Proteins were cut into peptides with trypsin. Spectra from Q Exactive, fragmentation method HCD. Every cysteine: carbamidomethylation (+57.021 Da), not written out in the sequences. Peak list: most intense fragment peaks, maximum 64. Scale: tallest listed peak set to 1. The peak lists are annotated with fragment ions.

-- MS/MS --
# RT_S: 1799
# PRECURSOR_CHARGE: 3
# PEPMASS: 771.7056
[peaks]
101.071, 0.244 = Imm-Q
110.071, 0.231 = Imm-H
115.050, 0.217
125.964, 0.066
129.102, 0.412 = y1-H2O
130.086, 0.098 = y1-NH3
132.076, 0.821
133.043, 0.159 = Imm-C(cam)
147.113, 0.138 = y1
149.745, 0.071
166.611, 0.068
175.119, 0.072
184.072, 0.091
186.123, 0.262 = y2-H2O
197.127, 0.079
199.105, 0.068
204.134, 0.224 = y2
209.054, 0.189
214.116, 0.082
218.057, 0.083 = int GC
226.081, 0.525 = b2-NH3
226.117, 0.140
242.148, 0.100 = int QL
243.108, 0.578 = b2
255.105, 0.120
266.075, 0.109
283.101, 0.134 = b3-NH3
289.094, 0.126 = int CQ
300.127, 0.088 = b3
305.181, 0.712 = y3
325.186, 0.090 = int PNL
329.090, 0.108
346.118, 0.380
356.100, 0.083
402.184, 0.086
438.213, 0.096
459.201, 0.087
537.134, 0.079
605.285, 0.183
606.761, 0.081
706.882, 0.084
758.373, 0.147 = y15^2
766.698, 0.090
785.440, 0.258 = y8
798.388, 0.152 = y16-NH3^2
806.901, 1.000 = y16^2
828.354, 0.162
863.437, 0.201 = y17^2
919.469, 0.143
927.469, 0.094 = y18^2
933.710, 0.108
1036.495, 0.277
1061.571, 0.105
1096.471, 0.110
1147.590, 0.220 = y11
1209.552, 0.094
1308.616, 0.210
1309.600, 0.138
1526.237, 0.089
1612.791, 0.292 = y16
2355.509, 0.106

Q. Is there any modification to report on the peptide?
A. Modifications to report: none.

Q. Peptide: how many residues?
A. 22 residues.

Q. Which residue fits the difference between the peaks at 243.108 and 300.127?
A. Measured gap 57.019 versus residue mass 57.021: a match to glycine (G).

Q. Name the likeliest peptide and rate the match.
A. {"NQGCQLPGSSHSFQGPNLVTGK": 0.99}

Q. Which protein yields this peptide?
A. RNA polymerase II-associated protein 1 (RPAP1, Q9BWH6), residues 192 to 213.